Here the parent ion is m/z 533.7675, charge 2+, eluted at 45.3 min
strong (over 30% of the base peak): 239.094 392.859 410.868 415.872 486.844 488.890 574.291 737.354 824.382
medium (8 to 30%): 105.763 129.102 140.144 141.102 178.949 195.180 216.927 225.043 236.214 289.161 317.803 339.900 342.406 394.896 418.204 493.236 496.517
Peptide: K[GG]SYGVENR
P(correct): 0.99
Share of listed intensity explained: 35%
Cleavages seen: 5 of 7
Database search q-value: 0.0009
From protein: Retinoic acid-induced protein 3 (GPRC5A, Q8NFJ5)
Protein positions: 291-298
Organism: Homo sapiens
Neutral mass: 1065.520 Da
Fragment matches: y6 737.354; y5 574.291; y7 824.382; y3 418.204; b3 493.236; y2 289.161

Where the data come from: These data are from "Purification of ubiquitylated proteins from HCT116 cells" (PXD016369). The sample material stems from Homo sapiens. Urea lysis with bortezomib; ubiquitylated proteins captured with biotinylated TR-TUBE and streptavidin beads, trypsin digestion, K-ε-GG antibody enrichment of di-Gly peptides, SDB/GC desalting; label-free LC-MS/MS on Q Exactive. Conditions of this sample: strain: HCT116; material: cells; health: colon carcinoma; treatment: untreated; dose: 0 M; time: 0 min; extract: di-Gly peptide enrichment of TUBE-captured ubiquitylated proteins. Peptides were produced with trypsin as the protease. What were the spectra measured on? Q Exactive.